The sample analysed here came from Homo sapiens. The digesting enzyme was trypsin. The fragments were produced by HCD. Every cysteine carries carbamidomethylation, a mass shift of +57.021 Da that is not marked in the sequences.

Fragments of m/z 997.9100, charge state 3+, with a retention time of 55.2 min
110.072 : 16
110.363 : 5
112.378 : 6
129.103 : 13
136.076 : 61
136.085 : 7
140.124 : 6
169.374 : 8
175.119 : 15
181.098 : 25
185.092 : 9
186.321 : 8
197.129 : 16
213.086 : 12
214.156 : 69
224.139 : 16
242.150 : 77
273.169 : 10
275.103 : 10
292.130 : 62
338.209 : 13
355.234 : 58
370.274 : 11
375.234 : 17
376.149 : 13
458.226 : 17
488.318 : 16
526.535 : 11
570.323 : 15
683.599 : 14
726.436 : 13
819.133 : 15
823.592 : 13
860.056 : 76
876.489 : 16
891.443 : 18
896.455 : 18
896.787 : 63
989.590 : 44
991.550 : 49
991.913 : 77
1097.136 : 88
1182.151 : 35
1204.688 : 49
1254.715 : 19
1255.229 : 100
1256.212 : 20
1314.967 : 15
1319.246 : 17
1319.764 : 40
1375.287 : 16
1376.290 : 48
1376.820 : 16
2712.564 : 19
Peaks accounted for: 110.072 immonium H, 129.103 y1-H2O, 185.092 int. DP-CO, 213.086 int. DP, 214.156 a2, 224.139 b2-H2O, 242.150 b2, 338.209 b3-NH3, 355.234 b3, 458.226 int. LQTD, 860.056 y15(2+), 989.590 y18(2+), 1097.136 y20(2+), 1254.715 y23(2+), 1375.287 y25(2+)
Ranked matches: {"QLLQTDVSQGSDPFVKIQLVHGLKLVK as its M+1 isotope": "60%"}
Measured neutral mass: 2990.708 Da (M+1 peak)